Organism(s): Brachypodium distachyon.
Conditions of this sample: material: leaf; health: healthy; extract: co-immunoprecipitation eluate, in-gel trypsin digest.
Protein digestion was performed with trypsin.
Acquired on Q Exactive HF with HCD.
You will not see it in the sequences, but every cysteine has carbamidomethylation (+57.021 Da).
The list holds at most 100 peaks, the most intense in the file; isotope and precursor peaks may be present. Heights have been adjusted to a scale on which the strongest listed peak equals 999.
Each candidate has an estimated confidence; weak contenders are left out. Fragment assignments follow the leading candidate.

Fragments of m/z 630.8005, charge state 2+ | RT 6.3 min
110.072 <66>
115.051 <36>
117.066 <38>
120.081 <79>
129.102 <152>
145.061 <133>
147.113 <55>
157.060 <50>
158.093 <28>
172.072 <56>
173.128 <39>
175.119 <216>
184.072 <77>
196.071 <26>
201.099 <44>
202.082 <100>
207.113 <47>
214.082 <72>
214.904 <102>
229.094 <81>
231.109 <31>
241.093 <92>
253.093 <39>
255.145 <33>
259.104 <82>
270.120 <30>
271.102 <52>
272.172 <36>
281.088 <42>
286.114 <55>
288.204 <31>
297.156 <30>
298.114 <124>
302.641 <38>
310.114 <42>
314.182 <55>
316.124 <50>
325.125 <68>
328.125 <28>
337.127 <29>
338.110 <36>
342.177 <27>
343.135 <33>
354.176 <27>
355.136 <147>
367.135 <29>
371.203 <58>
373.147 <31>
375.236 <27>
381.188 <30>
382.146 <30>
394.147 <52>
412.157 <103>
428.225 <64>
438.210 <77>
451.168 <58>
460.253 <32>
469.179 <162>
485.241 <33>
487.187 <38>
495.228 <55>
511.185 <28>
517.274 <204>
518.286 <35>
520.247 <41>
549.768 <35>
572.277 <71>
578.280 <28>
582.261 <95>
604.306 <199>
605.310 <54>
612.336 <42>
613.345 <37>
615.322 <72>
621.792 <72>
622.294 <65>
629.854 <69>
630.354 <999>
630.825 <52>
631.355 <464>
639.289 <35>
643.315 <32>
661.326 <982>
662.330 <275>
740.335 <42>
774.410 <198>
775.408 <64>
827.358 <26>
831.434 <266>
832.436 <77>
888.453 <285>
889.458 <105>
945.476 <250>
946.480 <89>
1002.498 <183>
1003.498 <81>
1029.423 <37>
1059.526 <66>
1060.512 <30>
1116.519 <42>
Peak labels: 147.11 -> y1 +K | 774.41 -> y7 | 888.45 -> y8 +N | 172.07 -> b2 +NG | 229.09 -> b3 +G | 286.11 -> b4 +G | 373.15 -> b5 +S | 487.19 -> b6 +N | 129.10 -> y1-H2O | 314.18 -> y6-H2O^2+ | 355.14 -> b5-H2O | 469.18 -> b6-H2O | 201.10 -> a3 | 621.79 -> parent-H2O^2+ | 622.29 -> parent-H2O^2+ iso1 | 775.41 -> y7 iso1 | 889.46 -> y8 iso1
Matches:
1. NGGGSNELRGGDK (0.80)
2. NGGGSNLERGGDK (0.20)
Precursor neutral mass: 1259.586 Da